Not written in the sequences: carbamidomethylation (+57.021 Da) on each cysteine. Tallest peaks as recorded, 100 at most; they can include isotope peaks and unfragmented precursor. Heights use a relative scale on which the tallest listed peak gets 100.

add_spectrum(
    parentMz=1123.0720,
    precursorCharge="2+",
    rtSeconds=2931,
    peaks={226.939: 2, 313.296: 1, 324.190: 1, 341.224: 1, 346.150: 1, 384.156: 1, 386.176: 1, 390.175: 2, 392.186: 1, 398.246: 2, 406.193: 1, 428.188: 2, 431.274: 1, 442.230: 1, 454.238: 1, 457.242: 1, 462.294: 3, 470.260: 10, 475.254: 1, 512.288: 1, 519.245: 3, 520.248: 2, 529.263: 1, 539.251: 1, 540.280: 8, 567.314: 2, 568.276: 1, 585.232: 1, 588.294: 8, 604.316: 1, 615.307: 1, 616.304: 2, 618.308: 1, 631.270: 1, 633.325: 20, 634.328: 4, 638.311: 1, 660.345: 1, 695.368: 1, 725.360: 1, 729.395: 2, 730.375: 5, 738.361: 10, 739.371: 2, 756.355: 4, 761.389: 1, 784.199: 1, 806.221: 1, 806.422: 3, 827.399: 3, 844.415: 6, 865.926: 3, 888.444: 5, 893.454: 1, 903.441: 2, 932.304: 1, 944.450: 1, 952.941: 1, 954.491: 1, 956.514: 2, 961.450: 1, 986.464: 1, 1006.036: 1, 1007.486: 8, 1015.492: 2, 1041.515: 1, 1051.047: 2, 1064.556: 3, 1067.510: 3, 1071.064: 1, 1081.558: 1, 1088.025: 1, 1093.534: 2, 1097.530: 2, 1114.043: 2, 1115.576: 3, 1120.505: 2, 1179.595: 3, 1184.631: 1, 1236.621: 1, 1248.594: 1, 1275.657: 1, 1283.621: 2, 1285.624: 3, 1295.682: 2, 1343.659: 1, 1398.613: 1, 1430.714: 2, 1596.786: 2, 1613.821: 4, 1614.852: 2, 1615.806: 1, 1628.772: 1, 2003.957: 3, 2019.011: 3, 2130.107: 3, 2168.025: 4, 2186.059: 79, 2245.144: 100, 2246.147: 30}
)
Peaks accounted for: y4 = 462.294, y7 = 806.422, y9 = 1081.558, y11 = 1295.682, y15++ = 888.444, b3 = 341.224, b4 = 470.260, b5 = 633.325, b6 = 730.375, b7 = 893.454, y16-NH3++ = 944.450, b3-NH3 = 324.190, b5-H2O = 615.307, b5-NH3 = 616.304, precursor = 2245.144, b5 M+1 = 634.328, precursor M+1 = 2246.147
Candidates: {"NLLEYPYGITQFNETTTLK": 0.90}
Formula: C103H157N23O33
Monoisotopic mass: 2244.1314 Da
Explained intensity: 43%

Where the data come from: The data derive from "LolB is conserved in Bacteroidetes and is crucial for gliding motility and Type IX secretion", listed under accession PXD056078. The material is from Flavobacterium johnsoniae. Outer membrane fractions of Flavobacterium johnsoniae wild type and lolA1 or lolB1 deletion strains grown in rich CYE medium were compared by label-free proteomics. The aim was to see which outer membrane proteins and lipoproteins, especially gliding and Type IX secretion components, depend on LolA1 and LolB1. Protease for the digest: trypsin. The mass spectrometer was timsTOF Pro.